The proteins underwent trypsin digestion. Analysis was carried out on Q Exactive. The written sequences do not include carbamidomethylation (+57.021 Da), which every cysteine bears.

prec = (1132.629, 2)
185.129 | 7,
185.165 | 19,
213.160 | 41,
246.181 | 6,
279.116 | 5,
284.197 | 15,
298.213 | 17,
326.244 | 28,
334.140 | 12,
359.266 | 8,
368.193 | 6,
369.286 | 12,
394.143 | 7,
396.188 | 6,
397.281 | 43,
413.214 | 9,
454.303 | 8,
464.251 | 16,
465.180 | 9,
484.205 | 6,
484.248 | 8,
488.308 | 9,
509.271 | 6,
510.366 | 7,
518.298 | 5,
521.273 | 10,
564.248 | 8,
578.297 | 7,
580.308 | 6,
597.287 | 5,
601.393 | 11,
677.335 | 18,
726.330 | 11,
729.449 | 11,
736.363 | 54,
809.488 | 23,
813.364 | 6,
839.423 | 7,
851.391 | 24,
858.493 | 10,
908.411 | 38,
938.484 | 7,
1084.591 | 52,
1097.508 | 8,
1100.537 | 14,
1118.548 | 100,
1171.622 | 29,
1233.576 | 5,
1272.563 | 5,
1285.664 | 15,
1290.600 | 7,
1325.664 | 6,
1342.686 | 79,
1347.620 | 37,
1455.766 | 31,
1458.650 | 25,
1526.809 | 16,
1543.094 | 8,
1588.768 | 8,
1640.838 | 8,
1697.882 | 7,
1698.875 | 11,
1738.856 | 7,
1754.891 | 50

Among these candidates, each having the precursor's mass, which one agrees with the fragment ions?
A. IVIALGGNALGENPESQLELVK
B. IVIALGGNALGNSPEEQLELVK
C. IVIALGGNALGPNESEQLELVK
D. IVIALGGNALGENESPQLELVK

B, i.e. IVIALGGNALGNSPEEQLELVK.

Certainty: 99%
Fragment annotation: 246.181 is y2, 359.266 is y3, 488.308 is y4, 601.393 is y5, 729.449 is y6, 858.493 is y7, 1084.591 is y9, 1171.622 is y10, 1285.664 is y11, 1342.686 is y12, 1455.766 is y13, 1526.809 is y14, 1640.838 is y15, 1697.882 is y16, 1754.891 is y17, 213.160 is b2, 326.244 is b3, 397.281 is b4, 510.366 is b5, 809.488 is b9, 1325.664 is y12-NH3, 185.165 is a2, 369.286 is a4, 185.129 is internal IA, 284.197 is internal VIA, 298.213 is internal IAL, 484.205 is internal PEEQ, 597.287 is internal PEEQL, 726.330 is internal PEEQLE, 1698.875 is y16 13C